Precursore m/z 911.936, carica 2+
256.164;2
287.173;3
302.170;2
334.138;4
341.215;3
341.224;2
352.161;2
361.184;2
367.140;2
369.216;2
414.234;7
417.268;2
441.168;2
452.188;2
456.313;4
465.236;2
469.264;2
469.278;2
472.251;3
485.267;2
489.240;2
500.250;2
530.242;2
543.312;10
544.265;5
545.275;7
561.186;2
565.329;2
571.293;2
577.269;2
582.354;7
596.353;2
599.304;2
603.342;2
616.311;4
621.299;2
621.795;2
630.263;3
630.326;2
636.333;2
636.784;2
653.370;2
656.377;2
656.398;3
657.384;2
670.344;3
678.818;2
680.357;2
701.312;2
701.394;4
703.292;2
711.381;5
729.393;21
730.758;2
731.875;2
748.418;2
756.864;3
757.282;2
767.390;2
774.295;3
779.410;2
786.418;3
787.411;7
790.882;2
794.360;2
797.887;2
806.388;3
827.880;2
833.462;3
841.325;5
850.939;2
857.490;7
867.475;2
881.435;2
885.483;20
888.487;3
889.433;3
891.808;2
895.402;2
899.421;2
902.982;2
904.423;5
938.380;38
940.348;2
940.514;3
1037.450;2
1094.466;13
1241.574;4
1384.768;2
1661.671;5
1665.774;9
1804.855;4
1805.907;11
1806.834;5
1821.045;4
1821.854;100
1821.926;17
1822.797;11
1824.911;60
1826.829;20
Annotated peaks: 361.184 (y3) | 841.325 (y7) | 938.380 (y8) | 1037.450 (y9) | 1094.466 (y10) | 414.234 (b5) | 545.275 (b6) | 616.311 (b7) | 729.393 (b8) | 786.418 (b9) | 885.483 (b10) | 711.381 (b8-H2O) | 867.475 (b10-H2O) | 701.394 (a8) | 857.490 (a10) | 341.215 (internal ALGV)
Top hit: VGGSLMALGVPYDSDEGR (prob. 90%)
Modifications: none
Chemical formula: C77H123N21O28S
Share of listed intensity explained: 25%
Bond coverage: 8 of 17
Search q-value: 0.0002
Protein: Vitamin B12-dependent ribonucleotide reductase (Amuc_1970, B2UNR7)
Location: 533-550
Termini: one end was not made by the enzyme
Order not shown by the fragments: V1-L5, Y12-D15, E16-R18

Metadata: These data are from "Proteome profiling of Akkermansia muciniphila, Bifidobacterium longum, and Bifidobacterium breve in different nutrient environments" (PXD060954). Species of origin: Akkermansia muciniphila ATCC BAA-835. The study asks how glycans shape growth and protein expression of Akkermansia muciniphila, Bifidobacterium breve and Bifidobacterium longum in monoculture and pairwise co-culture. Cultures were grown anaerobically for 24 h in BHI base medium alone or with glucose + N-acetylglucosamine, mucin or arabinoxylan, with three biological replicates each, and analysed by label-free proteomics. Conditions of this sample: strain: ATCC BAA-835; treatment: monoculture; medium: BHI base medium; material: cell pellet; time: 24 h. Proteins were digested with trypsin. For these measurements the instrument was timsTOF Pro.